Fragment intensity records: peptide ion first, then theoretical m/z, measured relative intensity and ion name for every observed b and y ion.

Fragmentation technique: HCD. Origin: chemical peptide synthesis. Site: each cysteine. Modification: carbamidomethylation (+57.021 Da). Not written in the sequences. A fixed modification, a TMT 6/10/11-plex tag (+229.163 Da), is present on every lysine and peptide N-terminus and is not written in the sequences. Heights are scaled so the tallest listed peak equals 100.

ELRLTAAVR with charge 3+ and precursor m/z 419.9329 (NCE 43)
    175.119=100 = y1
    274.187=9 = y2
    314.703=20 = b3++
    345.224=19 = y3
    359.213=60 = b1
    371.245=2 = b4++
    393.751=2 = y7++
    416.262=29 = y4
    421.768=13 = b5++
    450.293=18 = y8++
    457.287=16 = b6++
    472.297=19 = b2
    492.806=8 = b7++
    517.309=25 = y5
    542.340=2 = b8++
    630.393=14 = y6
    899.578=1 = y8
    913.567=2 = b6

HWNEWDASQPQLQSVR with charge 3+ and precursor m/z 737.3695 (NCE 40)
    175.119=37 = y1
    274.187=6 = y2
    277.158=5 = b2++
    334.179=34 = b3++
    361.219=14 = y3
    367.229=73 = b1
    398.701=31 = b4++
    414.240=4 = y7++
    489.278=16 = y4
    491.740=4 = b5++
    549.254=24 = b6++
    553.308=27 = b2
    584.772=5 = b7++
    602.362=23 = y5
    667.351=30 = b3
    730.421=17 = y6
    796.394=44 = b4
    827.473=100 = y7
    955.532=8 = y8
    982.473=4 = b5
    1042.564=12 = y9
    1097.500=13 = b6
    1113.601=9 = y10
    1168.537=3 = b7
    1228.628=5 = y11

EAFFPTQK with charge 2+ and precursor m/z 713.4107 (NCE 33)
    351.721=2 = y4++
    359.213=42 = b1
    376.276=26 = y1
    425.255=2 = y5++
    430.250=41 = b2
    504.334=14 = y2
    577.318=58 = b3
    605.382=7 = y3
    702.435=100 = y4
    724.387=58 = b4
    849.503=24 = y5
    922.487=3 = b6
    996.572=9 = y6
    1050.546=4 = b7
    1067.609=11 = y7

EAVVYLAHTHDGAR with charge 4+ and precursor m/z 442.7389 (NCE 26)
    175.119=6 = y1
    303.178=14 = y3
    326.502=3 = y9+++
    328.659=2 = y6++
    359.213=3 = b1
    380.856=12 = y10+++
    397.189=24 = y7++
    413.879=2 = y11+++
    418.204=3 = y4
    430.250=47 = b2
    432.707=47 = y8++
    489.249=52 = y9++
    529.318=100 = b3
    555.263=11 = y5
    556.819=2 = b8++
    570.781=83 = y10++
    620.315=30 = y11++
    628.387=44 = b4
    656.311=19 = y6
    791.450=11 = b5
    793.370=6 = y7
    864.407=8 = y8

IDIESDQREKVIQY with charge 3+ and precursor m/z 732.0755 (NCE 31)
    182.081=4 = y1
    310.140=2 = y2
    343.254=7 = b1
    423.224=2 = y3
    458.281=16 = b2
    522.292=1 = y4
    571.365=6 = b3
    593.817=2 = b8++
    646.880=100 = y8++
    700.408=12 = b4
    704.393=4 = y9++
    747.909=7 = y10++
    787.440=3 = b5
    812.431=2 = y11++
    836.967=2 = b10++
    868.973=10 = y12++
    902.467=38 = b6
    926.486=5 = y13++

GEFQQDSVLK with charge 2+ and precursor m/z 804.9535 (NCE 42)
    287.192=38 = b1
    376.276=85 = y1
    416.234=100 = b2
    489.360=42 = y2
    563.303=35 = b3
    588.428=8 = y3
    675.460=28 = y4
    691.361=29 = b4
    790.487=8 = y5
    819.420=10 = b5
    918.546=2 = y6
    934.447=38 = b6
    1021.479=18 = b7
    1046.604=1 = y7
    1120.547=7 = b8
    1193.673=1 = y8
    1233.631=2 = b9